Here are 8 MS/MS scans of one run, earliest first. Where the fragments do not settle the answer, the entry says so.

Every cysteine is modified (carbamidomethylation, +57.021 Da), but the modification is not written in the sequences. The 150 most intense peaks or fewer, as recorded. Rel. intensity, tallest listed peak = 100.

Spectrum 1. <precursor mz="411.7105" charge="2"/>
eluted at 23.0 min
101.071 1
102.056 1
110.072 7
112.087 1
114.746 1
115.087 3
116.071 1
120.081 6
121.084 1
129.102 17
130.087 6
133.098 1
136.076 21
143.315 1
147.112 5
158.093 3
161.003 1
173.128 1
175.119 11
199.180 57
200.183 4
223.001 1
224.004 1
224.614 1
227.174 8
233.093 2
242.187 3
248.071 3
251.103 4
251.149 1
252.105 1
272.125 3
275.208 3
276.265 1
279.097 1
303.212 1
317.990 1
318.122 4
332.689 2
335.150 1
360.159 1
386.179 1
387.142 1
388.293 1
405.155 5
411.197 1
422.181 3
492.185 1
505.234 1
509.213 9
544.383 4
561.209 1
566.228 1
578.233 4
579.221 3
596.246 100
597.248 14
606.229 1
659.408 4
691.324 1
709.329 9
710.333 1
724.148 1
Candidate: LISSSCR
Certainty: near certain, 99%
Calculated monoisotopic mass: 821.4065 Da
Precursor mass error: -0.1 ppm
Species: Homo sapiens
Peak annotations:
- imm R-17, 112.087
- y1-17, 158.093
- y1, 175.119
- a2, 199.180
- a2 iso1, 200.183
- b2, 227.174
- int(SC), 248.071
- y2-17, 318.122
- y2, 335.150
- y3-17, 405.155
- y3, 422.181
- y4-17, 492.185
- y4, 509.213
- y5-18, 578.233
- y5-17, 579.221
- y5, 596.246
- y5 iso1, 597.248
- y6-18, 691.324
- y6, 709.329
- y6 iso1, 710.333

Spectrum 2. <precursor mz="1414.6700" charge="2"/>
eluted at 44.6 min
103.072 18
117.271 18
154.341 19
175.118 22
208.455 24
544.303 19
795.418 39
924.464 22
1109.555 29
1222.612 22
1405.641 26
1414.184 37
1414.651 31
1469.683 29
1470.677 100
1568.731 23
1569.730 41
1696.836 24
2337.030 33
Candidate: LAEAMDSGQNLQVSCLNAEQNQHLR as its M+2 isotope
Certainty: likely, 80%
Not ruled out: LAEAMDSGQN(deam)LQVSCLNAEQNQHLR as its M+1 isotope, long shot, 5%; anything else, long shot, 15%
Species: Homo sapiens
Peak annotations under the best match:
- y1, 175.118
- y6, 795.418
- y7, 924.464
- y9, 1109.555
- y10, 1222.612
- y12, 1469.683
- y12 iso1, 1470.677
- y13, 1568.731
- y13 iso1, 1569.730
- y14, 1696.836

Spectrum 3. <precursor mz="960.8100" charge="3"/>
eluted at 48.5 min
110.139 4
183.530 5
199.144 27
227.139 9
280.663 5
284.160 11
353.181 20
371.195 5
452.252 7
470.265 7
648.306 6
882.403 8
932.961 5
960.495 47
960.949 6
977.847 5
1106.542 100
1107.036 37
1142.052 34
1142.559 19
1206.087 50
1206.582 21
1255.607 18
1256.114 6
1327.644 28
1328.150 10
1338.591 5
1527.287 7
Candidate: (+26)-SLGSVQAPSYGARPVSSAASVYAGAGGSGSR
Certainty: toss-up, 40%
Not ruled out: anything else, toss-up, 60%
Peak annotations:
- a2, 199.144
- b2, 227.139
- b3, 284.160
- b4-18, 353.181
- b4, 371.195
- b5-18, 452.252
- b5, 470.265
- y8, 648.306
- y10, 882.403
- y21^2, 932.961
- y24^2, 1106.542
- y24^2 iso1, 1107.036
- y25^2, 1142.052
- y25^2 iso1, 1142.559
- y26^2, 1206.087
- y26^2 iso1, 1206.582
- y27^2, 1255.607
- y27^2 iso1, 1256.114
- y29^2, 1327.644
- y29^2 iso1, 1328.150

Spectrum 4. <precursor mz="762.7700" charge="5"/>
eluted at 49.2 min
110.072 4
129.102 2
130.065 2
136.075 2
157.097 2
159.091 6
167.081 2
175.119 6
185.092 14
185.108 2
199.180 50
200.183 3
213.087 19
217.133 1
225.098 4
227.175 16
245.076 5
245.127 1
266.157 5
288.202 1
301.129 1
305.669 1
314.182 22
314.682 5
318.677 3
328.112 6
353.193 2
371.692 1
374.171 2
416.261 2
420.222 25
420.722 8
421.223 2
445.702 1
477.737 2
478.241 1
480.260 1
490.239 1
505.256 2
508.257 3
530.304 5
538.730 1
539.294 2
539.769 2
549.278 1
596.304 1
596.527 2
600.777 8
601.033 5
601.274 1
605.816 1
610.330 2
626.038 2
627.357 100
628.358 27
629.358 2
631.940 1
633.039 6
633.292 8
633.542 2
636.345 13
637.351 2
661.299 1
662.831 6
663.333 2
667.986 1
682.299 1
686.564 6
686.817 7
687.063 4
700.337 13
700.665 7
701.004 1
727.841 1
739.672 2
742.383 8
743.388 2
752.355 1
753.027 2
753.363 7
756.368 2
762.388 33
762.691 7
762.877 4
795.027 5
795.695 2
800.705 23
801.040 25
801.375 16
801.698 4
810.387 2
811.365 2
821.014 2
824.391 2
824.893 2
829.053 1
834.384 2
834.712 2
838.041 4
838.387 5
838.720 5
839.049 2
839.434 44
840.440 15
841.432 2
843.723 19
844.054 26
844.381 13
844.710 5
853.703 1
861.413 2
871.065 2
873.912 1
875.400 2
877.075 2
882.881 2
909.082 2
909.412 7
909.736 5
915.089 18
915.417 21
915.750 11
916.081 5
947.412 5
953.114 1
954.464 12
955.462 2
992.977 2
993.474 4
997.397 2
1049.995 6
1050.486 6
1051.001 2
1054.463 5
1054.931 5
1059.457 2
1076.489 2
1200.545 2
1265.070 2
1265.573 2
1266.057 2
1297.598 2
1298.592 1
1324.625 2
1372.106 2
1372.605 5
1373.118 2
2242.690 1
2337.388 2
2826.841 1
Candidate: TTENIPGGAEEISEVLDSLENLMRHSEDN(deam)PNQIR as its M+1 isotope
Certainty: toss-up, 55%
Not ruled out: anything else, toss-up, 45%
Peak annotations:
- imm H, 110.072
- y1, 175.119
- b2-18, 185.092
- y2, 288.202
- y5-17^2, 305.669
- y5^2, 314.182
- y5^2 iso1, 314.682
- int(DN(deam)P), 328.112
- y6^2, 371.692
- y3, 416.261
- y4, 530.304
- y5-17, 610.330
- y5, 627.357
- y5 iso1, 628.358
- y5 iso2, 629.358
- y6, 742.383
- y6 iso1, 743.388
- b8-18, 752.355
- b8-18 iso1, 753.363
- y18-17^2, 1076.489

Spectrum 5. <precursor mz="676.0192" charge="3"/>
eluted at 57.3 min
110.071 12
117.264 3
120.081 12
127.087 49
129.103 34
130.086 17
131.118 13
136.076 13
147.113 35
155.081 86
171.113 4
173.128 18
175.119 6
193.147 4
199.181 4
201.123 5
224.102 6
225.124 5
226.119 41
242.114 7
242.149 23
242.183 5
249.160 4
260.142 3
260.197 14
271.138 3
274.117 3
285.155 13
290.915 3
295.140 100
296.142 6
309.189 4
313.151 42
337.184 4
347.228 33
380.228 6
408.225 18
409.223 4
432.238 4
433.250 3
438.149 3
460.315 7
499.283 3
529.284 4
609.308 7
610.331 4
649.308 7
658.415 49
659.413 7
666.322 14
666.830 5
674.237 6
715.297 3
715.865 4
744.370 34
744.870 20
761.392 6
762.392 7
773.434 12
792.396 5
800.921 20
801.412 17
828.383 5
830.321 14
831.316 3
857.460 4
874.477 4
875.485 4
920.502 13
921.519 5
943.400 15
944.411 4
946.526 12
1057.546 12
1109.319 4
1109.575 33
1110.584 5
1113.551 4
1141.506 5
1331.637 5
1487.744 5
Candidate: (+26)-AGASIIGVNCHFDPTISLK
Certainty: very likely, 90%
Calculated monoisotopic mass: 2025.0353 Da
Precursor mass error: +0.2 ppm
Species: Homo sapiens
Peak annotations:
- imm H, 110.071
- imm F, 120.081
- a2, 127.087
- y1-18, 129.103
- y1-17, 130.086
- y1, 147.113
- b2, 155.081
- int(IG), 171.113
- int(SI-28), 173.128
- int(SI), 201.123
- b3, 226.119
- y2, 260.197
- int(GVN), 271.138
- a4, 285.155
- b4-18, 295.140
- b4-18 iso1, 296.142
- b4, 313.151
- y3, 347.228
- b5-18, 408.225
- y4, 460.315
- y9^2, 529.284
- y10^2, 609.308
- y6, 658.415
- y6 iso1, 659.413
- y11^2, 666.322
- y11^2 iso1, 666.830
- y12^2, 715.865
- y13^2, 744.370
- y13^2 iso1, 744.870
- y7, 773.434
- y14-17^2, 792.396
- y14^2, 800.921
- y15^2, 857.460
- y8, 920.502
- y11, 1331.637
- y13, 1487.744

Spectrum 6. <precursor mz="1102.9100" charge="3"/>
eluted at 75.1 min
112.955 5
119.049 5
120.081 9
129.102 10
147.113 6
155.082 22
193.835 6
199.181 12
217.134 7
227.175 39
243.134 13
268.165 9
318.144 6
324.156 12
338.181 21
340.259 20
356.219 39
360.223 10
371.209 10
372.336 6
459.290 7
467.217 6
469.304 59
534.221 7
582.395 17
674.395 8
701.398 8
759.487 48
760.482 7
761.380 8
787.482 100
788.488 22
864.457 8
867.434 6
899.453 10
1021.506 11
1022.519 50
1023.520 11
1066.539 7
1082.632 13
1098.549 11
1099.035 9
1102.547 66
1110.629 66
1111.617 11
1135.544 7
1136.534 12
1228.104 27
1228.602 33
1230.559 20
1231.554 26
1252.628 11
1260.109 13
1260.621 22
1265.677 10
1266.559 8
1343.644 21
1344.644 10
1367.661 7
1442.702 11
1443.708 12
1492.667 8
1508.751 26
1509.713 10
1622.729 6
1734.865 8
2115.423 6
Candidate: VRGTLFLPPEPGPFPGIVDM(ox)FGTGGGLLEYR as its M+1 isotope
Certainty: likely, 80%
Not ruled out: VRGTLFLPPEPGPFP(ox)GIVDMFGTGGGLLEYR as its M+1 isotope, long shot, 10%
Peak annotations under the best match:
- b2-17^2, 120.081
- int(PGI), 268.165
- int(PPE), 324.156
- y2, 338.181
- int(LLE), 356.219
- y3, 467.217
- b6, 674.395
- a7, 759.487
- b7, 787.482
- b7 iso1, 788.488
- y8, 864.457
- y17^2, 899.453
- y19^2, 1021.506
- y10, 1022.519
- y10 iso1, 1023.520
- y21-64^2, 1066.539
- a10, 1082.632
- y21^2, 1098.549
- b10, 1110.629
- y12-64, 1252.628
- y24^2, 1260.109
- y24^2 iso1, 1260.621
- y13-64, 1367.661

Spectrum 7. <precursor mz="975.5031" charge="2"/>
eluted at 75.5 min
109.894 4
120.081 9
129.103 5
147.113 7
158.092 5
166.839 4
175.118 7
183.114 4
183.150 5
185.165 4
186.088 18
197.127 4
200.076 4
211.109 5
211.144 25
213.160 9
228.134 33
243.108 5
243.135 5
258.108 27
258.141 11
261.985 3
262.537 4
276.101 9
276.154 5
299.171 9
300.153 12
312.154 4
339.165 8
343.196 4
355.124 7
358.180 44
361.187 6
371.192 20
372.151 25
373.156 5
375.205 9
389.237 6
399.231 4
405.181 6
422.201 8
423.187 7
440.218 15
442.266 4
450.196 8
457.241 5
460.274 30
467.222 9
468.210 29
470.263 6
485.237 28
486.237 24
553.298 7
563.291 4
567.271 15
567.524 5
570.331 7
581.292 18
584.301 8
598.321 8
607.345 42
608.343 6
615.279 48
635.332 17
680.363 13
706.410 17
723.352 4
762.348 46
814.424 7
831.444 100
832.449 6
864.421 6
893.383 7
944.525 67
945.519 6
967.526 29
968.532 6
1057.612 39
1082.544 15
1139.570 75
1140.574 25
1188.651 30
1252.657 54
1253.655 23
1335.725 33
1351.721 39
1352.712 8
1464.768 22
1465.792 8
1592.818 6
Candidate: (+26)-LAM(ox)QEFMILPVGAANFR
Certainty: very likely, 90%
Calculated monoisotopic mass: 1948.9903 Da
Precursor mass error: +0.7 ppm
Species: Homo sapiens
Peak annotations:
- imm F, 120.081
- y1-17, 158.092
- y1, 175.118
- a2, 183.150
- b2, 211.144
- int(VGA), 228.134
- int(VGAA), 299.171
- b3, 358.180
- b5, 615.279
- y6, 635.332
- b6, 762.348
- y8-17, 814.424
- y8, 831.444
- y8 iso1, 832.449
- b7, 893.383
- y9, 944.525
- y10, 1057.612
- y11, 1188.651
- y12, 1335.725
- y13, 1464.768
- y14, 1592.818

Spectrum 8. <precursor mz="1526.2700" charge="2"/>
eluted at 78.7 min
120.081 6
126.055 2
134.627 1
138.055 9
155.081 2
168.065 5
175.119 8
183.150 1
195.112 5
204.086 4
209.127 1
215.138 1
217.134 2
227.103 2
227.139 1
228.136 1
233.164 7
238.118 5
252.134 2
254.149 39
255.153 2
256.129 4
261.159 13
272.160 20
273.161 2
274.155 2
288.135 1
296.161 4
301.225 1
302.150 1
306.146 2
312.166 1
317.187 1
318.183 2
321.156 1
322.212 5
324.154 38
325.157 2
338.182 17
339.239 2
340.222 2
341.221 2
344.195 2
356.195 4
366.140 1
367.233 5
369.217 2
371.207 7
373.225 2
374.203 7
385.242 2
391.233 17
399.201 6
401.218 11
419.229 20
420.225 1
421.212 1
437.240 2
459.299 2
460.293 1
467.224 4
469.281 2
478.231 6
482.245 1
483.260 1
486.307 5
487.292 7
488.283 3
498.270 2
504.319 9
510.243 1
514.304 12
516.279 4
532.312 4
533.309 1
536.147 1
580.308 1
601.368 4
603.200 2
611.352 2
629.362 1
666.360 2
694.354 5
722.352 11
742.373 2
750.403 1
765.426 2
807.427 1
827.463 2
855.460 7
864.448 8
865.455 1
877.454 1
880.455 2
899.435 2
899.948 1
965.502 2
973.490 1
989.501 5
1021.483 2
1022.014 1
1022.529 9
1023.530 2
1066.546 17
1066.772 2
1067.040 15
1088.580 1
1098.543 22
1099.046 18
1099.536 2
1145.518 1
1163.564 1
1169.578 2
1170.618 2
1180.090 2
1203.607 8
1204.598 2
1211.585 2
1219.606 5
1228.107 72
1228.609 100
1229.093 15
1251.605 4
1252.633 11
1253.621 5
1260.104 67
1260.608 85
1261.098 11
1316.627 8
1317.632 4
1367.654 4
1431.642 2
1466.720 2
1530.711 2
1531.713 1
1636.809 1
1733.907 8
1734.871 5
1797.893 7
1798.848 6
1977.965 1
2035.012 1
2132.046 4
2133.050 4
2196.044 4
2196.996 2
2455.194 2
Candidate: GTLFLPPEPGPFPGIVDM(ox)FGTGGGLLEYR as its M+1 isotope
Certainty: near certain, 99%
Calculated monoisotopic mass: 3049.5259 Da
Peak annotations:
- imm F, 120.081
- int(PG), 155.081
- y1, 175.119
- int(PP), 195.112
- int(TL), 215.138
- int(PE), 227.103
- int(GGL), 228.136
- int(LF-28), 233.164
- int(PGP), 252.134
- b3-18, 254.149
- b3-18 iso1, 255.153
- int(LF), 261.159
- b3, 272.160
- int(FGT-18), 288.135
- int(GPF), 302.150
- int(FGT), 306.146
- y2-17, 321.156
- int(PPE), 324.154
- int(PPE) iso1, 325.157
- y2, 338.182
- int(PGIV), 367.233
- a4, 391.233
- int(PGPF), 399.201
- b4-18, 401.218
- b4, 419.229
- int(LPPE), 437.240
- y3, 467.224
- int(PPEPG), 478.231
- a5, 504.319
- b5-18, 514.304
- b5, 532.312
- y4, 580.308
- a6, 601.368
- b6-18, 611.352
- b6, 629.362
- y6, 750.403
- y7, 807.427
- a8, 827.463
- b8, 855.460
- y8, 864.448
- y8 iso1, 865.455
- y17^2, 899.435
- y9, 965.502
- y10, 1022.529
- y10 iso1, 1023.530
- y21-64^2, 1066.546
- y21-64^2 iso1, 1067.040
- b11-18, 1088.580
- y21^2, 1098.543
- y21^2 iso1, 1099.046
- y11, 1169.578
- y23^2, 1211.585
- y24-64^2, 1228.107
- y24-64^2 iso1, 1228.609
- y24-17^2, 1251.605
- y12-64, 1252.633
- y24^2, 1260.104
- y24^2 iso1, 1260.608
- y12, 1316.627
- y12 iso1, 1317.632
- y13-64, 1367.654
- y13, 1431.642
- y14-64, 1466.720
- y14, 1530.711
- y14 iso1, 1531.713
- y17, 1797.893
- y20-64, 2035.012
- y21, 2196.044

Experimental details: In terms of species, the sample is from Homo sapiens. Sample conditions: run type: fraction series; material: kidney cortex biopsy, pooled; fraction: gel slice 14. Proteins were digested with trypsin. Run on Q Exactive HF.